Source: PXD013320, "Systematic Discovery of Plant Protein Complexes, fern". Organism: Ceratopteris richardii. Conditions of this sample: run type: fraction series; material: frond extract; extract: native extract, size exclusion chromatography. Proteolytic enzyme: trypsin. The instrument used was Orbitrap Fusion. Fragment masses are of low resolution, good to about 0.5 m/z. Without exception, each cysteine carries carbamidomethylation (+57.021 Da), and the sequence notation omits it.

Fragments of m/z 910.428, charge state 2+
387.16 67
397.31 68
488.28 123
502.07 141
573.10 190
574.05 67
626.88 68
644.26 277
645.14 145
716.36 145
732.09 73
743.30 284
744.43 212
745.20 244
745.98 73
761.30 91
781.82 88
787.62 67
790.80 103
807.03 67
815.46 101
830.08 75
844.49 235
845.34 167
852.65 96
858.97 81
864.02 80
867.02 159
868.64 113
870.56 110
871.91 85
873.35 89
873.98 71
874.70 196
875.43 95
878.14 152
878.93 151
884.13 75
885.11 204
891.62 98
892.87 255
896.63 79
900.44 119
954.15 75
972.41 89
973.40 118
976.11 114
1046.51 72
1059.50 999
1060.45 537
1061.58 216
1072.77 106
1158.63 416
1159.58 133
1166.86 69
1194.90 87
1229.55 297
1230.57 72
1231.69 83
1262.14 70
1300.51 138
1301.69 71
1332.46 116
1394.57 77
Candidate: EQM(+15.99)DAAVSQGADIAELR (confidence 99%)
Modifications: oxidation on M3 | Elemental formula: C73H122N22O30S | Bond coverage: 9 of 16 | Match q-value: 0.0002 | Source protein: shikimate dehydrogenase (NADP(+)) (KP509_02G050600, A0A8T2VDG0) | Location: 24-40 | Precursor neutral mass: 1818.841 Da | Order not fixed by the main ion series: E1-Q2, M3-D4, G10-A11, D12-I13, A14-R17
Explained peaks: 1059.50 -> y10, 1060.45 -> y10 M+1, 1158.63 -> y11, 1229.55 -> y12, 743.30 -> b7-H2O, 644.26 -> b6-H2O, 844.49 -> y8, 573.10 -> b5-H2O, 716.36 -> y6, 502.07 -> b4-H2O, 1300.51 -> y13, 1159.58 -> y11 M+1, 488.28 -> y4, 1332.46 -> b13, 761.30 -> b7, 972.41 -> y9, 781.82 -> y15++, 1230.57 -> y12 M+1, 1301.69 -> y13 M+1, 387.16 -> b3-H2O